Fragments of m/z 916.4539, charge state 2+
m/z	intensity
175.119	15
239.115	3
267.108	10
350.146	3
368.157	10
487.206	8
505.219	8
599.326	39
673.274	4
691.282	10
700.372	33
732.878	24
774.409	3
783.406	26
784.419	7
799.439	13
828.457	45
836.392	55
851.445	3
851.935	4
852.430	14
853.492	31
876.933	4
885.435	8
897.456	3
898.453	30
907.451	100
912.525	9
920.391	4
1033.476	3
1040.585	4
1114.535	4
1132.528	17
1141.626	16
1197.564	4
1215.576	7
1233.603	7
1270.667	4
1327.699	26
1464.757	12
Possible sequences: {"EHTHGETQLVTPQQAR": "99%"}
Modified residues: none
Elemental formula: C76H122N26O27
Calculated mass: 1830.8973 Da
Share of listed intensity explained: 67%
Cleavages seen: 12 of 15
Observed mass: 1830.893 Da
Assigned peaks:
m/z 175.12: y1
m/z 599.33: y5
m/z 700.37: y6
m/z 799.44: y7
m/z 912.53: y8
m/z 1040.59: y9
m/z 1141.63: y10
m/z 1270.67: y11
m/z 1327.70: y12
m/z 1464.76: y13
m/z 732.88: y13 2+
m/z 783.41: y14 2+
m/z 851.94: y15 2+
m/z 267.11: b2
m/z 368.16: b3
m/z 505.22: b4
m/z 691.28: b6
m/z 920.39: b8
m/z 1033.48: b9
m/z 1132.53: b10
m/z 1233.60: b11
m/z 774.41: y14-H2O 2+
m/z 350.15: b3-H2O
m/z 487.21: b4-H2O
m/z 673.27: b6-H2O
m/z 1114.54: b10-H2O
m/z 1215.58: b11-H2O
m/z 239.12: a2
m/z 907.45: parent-H2O 2+

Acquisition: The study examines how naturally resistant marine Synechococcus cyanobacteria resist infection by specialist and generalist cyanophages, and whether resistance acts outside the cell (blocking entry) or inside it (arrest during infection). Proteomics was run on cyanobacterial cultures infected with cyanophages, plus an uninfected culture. The digest was prepared with trypsin. Instrument: Q Exactive, HCD.